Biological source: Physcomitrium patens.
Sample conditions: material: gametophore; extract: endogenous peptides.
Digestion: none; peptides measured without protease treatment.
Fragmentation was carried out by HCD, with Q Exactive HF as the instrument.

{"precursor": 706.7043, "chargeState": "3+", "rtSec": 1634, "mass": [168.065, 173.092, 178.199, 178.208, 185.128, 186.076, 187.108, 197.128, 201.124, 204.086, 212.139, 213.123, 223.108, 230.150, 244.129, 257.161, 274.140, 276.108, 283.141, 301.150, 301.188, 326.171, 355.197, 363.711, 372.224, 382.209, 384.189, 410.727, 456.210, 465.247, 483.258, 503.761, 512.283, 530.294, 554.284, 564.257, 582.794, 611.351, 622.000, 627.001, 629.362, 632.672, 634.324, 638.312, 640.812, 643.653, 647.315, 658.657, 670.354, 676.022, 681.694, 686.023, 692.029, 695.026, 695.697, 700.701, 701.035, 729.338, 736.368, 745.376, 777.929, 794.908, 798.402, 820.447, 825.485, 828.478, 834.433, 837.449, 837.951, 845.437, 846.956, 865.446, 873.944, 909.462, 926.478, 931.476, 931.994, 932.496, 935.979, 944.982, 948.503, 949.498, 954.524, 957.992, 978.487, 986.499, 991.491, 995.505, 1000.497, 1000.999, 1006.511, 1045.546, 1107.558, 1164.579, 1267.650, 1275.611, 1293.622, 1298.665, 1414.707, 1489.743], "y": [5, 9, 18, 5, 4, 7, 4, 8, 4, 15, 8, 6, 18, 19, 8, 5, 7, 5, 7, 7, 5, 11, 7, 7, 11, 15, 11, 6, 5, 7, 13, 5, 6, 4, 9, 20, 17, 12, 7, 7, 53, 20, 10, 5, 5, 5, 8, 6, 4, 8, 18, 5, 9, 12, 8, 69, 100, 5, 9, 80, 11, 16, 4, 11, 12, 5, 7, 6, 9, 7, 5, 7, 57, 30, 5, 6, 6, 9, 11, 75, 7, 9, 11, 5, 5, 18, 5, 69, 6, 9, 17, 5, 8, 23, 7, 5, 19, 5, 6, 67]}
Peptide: KTAAGTVPVEGTGEKKHGFFG
Chance of being right: 99%
Calculated monoisotopic mass: 2117.0906 Da | Intensity explained: 75% | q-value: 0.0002 | Protein match: Dehydrin (LOC112290692, A0A7I4AP25) | Protein positions: 129-149 | Species: Physcomitrium patens | Measured neutral mass: 2117.091 Da | Stretches of unproven order: H17-F19, F20-G21
Identified fragments:
- 223.108: y2
- 564.257: y5
- 820.447: y7
- 410.727: y7 2+
- 949.498: y8
- 1006.511: y9
- 503.761: y9 2+
- 1107.558: y10
- 554.284: y10 2+
- 1164.579: y11
- 582.794: y11 2+
- 1293.622: y12
- 647.315: y12 2+
- 1489.743: y14
- 745.376: y14 2+
- 794.908: y15 2+
- 845.437: y16 2+
- 873.944: y17 2+
- 909.462: y18 2+
- 944.982: y19 2+
- 995.505: y20 2+
- 230.150: b2
- 301.188: b3
- 372.224: b4
- 530.294: b6
- 629.362: b7
- 363.711: b8 2+
- 825.485: b9
- 954.524: b10
- 1298.665: b14
- 777.929: b16 2+
- 948.503: b19 2+
- 931.476: y8-H2O
- 1275.611: y12-H2O
- 638.312: y12-H2O 2+
- 736.368: y14-H2O 2+
- 935.979: y19-H2O 2+
- 986.499: y20-H2O 2+
- 212.139: b2-H2O
- 213.123: b2-NH3
- 355.197: b4-NH3
- 512.283: b6-H2O
- 611.351: b7-H2O
- 837.449: b17-H2O 2+
- 837.951: b17-NH3 2+
- 700.701: precursor-H2O 3+
- 701.035: precursor-NH3 3+
- 173.092: internal-TA
- 197.128: internal-VP
- 201.124: internal-TV
- 244.129: internal-TAA
- 301.150: internal-TAAG
- 326.171: internal-PVE